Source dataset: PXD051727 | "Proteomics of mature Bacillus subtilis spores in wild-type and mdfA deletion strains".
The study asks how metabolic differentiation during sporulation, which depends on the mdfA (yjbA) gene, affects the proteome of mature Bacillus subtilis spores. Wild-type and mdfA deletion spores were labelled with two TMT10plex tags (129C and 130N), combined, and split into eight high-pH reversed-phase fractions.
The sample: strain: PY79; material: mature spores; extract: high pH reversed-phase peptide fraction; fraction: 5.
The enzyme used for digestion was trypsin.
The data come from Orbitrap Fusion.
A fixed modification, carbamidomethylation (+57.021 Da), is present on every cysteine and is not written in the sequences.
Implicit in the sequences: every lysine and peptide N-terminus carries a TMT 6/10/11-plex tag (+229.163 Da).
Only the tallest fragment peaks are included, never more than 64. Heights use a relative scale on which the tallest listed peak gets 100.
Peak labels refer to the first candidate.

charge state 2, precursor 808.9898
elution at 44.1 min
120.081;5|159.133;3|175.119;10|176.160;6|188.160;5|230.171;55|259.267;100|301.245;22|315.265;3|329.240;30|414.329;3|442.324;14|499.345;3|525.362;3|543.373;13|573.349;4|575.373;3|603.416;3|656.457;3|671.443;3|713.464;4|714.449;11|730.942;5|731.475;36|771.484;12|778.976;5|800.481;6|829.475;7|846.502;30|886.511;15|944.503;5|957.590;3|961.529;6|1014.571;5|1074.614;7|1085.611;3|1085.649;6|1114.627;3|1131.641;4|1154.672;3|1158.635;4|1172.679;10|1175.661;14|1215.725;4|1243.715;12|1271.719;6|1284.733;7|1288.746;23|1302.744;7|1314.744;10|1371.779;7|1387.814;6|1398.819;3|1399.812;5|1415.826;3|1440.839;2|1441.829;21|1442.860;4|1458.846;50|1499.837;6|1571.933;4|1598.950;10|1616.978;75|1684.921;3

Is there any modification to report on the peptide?
None.

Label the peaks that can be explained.
175.119 (y1 +R), 603.416 (y3 +AK), 731.475 (y4 +Q), 846.502 (y5 +D), 961.529 (y6 +D), 1074.614 (y7 +I), 1175.661 (y8 +T), 1288.746 (y9 +L), 329.240 (b1 +V), 442.324 (b2 +L), 543.373 (b3 +T), 656.457 (b4 +I), 771.484 (b5 +D), 886.511 (b6 +D), 1014.571 (b7 +Q), 1085.611 (b8 +A), 1442.860 (b9 +K), 713.464 (y4-H2O), 714.449 (y4-NH3), 829.475 (y5-NH3), 944.503 (y6-NH3), 1158.635 (y8-NH3), 1271.719 (y9-NH3), 525.362 (b3-H2O), 301.245 (a1), 414.329 (a2), 800.481 (prec-NH3++), 1616.978 (prec), 230.171 (intact tag)

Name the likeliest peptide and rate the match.
* VLTIDDQAKR - 0.99

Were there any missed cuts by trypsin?
n = 1; after K9.

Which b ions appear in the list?
b1, b2, b3, b4, b5, b6, b7, b8 and b9.

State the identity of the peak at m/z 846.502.
m/z 846.502, ion y5, the last 5 residues (DQAKR), charge 1+.